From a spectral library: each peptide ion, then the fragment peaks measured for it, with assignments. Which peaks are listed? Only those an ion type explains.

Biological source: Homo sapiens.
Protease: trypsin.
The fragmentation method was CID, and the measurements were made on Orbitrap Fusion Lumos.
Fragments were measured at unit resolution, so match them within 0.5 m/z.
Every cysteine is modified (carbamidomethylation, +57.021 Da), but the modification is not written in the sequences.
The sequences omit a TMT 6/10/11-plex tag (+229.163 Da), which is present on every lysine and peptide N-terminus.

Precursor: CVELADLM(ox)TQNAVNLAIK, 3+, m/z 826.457
376.32 = 43.1% = y1
377.30 = 6.0% = y1 isotope
489.41 = 40.9% = y2 or b2
542.49 = 4.6% = y3-H2O
560.43 = 40.2% = y3
561.42 = 13.9% = y3 isotope
673.57 = 8.0% = y4
731.43 = 5.4% = b4
770.57 = 4.7% = y5-NH3
787.66 = 37.5% = y5
788.61 = 18.4% = y5 isotope
796.80 = 100.0% = b12++
802.58 = 11.3% = b5
803.48 = 6.7% = b5 isotope
846.27 = 14.5% = b13++
886.67 = 14.8% = y6
887.65 = 8.4% = y6 isotope
917.55 = 6.9% = b6
950.71 = 11.9% = b15-H2O++
957.70 = 6.4% = y7
959.37 = 22.5% = b15++
995.45 = 82.6% = y16++ or b16++
1030.66 = 5.3% = b7
1051.95 = 48.3% = b17++
1071.78 = 5.5% = y8
1177.71 = 11.3% = b8
1178.67 = 7.0% = b8 isotope
1406.81 = 5.0% = b10
Match confidence: 99%

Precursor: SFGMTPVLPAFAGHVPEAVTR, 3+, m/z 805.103
518.87 = 4.9% = y10++
580.38 = 10.0% = b9++
592.39 = 8.1% = y11++
616.02 = 4.7% = b10++
652.47 = 7.3% = b4
672.44 = 100.0% = y6
673.38 = 6.5% = y6 isotope
676.48 = 70.0% = y13++
680.43 = 10.1% = b11-H2O++
733.02 = 12.3% = y14++
735.50 = 12.0% = b5-H2O
753.52 = 32.8% = b5 or b13++
771.50 = 26.6% = y7
822.03 = 39.8% = b14++
831.15 = 9.2% = y16++
871.55 = 56.3% = b15++
908.62 = 17.4% = y8
949.60 = 41.3% = b7
965.63 = 38.1% = y9
984.62 = 11.8% = b17++
1036.69 = 21.7% = y10
1062.71 = 88.9% = b8
1063.67 = 6.1% = b8 isotope
1069.63 = 5.9% = b19++
1183.77 = 10.3% = y11
1230.76 = 7.5% = b10
1254.83 = 4.8% = y12
1351.82 = 41.0% = y13
1352.81 = 5.6% = y13 isotope
1377.83 = 4.6% = b11
1448.91 = 9.6% = b12
1505.88 = 16.8% = b13
Match confidence: 99%